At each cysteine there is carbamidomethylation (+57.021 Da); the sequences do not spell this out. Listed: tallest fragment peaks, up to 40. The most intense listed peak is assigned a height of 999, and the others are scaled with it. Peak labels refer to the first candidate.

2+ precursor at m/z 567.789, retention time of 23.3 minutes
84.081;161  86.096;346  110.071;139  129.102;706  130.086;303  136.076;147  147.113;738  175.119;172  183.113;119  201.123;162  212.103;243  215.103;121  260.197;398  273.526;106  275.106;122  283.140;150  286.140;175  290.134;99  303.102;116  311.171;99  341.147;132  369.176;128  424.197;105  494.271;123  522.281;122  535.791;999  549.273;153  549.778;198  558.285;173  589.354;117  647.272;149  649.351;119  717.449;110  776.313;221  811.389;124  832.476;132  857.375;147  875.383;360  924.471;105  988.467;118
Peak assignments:
m/z 147.113: y(1)
m/z 260.197: y(2)
m/z 589.354: y(5)
m/z 717.449: y(6)
m/z 832.476: y(7)
m/z 303.102: b(2)
m/z 647.272: b(5)
m/z 776.313: b(6)
m/z 875.383: b(7)
m/z 988.467: b(8)
m/z 129.102: y(1)-H2O
m/z 130.086: y(1)-NH3
m/z 857.375: b(7)-H2O
m/z 275.106: a(2)
m/z 84.081: imm. K-NH3
m/z 86.096: imm. L/I
Peptide call: [+42.0106]-MEDKTEVIK (very likely)
Mods: acetylation on the N-terminus
Molecular formula: C48H83N11O18S
Calculated mass: 1133.5638 Da
Explained intensity: 50%
Bond coverage: 7 of 8
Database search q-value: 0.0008

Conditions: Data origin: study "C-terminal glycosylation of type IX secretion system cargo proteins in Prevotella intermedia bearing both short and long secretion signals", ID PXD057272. Organism of origin: Prevotella intermedia ATCC 25611 = DSM 20706. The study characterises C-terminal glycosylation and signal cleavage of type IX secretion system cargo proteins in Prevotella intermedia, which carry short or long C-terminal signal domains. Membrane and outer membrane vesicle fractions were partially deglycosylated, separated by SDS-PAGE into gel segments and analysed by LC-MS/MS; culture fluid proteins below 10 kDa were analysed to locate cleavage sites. Anaerobic culture 24 h; membrane, vesicle and culture fluid fractions; partial TFMS deglycosylation; SDS-PAGE into 12 gel segments, in-gel trypsin digestion; nanoLC-MS/MS on Orbitrap Fusion Lumos with FAIMS (-25/-45 V), HCD and targeted CID. Experimental condition: strain: ATCC 25611; medium: brain-heart infusion and tryptic soy broth with hemin, vitamin K and cysteine; time: 24 h growth. Digestion enzyme: trypsin. The instrument used was Orbitrap Fusion Lumos.